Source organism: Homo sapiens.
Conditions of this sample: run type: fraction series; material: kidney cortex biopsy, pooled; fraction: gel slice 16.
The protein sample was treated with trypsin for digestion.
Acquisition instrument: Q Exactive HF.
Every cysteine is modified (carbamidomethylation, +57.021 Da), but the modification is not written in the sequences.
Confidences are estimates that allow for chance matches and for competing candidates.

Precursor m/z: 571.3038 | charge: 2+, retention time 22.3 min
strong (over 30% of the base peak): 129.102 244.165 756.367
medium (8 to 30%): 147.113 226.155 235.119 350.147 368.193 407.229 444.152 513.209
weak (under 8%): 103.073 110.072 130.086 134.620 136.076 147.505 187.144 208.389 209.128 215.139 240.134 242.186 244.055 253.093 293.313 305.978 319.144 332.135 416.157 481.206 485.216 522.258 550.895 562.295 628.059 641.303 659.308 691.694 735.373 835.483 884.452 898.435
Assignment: GSLKPHDYPK - confident
PTMs: none
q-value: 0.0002
From protein: Phytanoyl-CoA dioxygenase, peroxisomal (PHYH, O14832)
Residues: 215-224
Peaks accounted for: 110.07 is immonium H | 129.10 is y1-H2O | 130.09 is y1-NH3 | 136.08 is immonium Y | 147.11 is y1 | 226.16 is y2-H2O | 235.12 is internal PH | 240.13 is b3-H2O | 242.19 is internal LK | 244.17 is y2 | 253.09 is internal HD | 350.15 is internal PHD | 368.19 is b7^2 | 407.23 is y3 | 416.16 is internal HDY | 513.21 is internal PHDY | 522.26 is y4 | 562.30 is parent-H2O^2 | 641.30 is y5-H2O | 659.31 is y5 | 735.37 is b7 | 756.37 is y6 | 884.45 is y7 | 898.44 is b8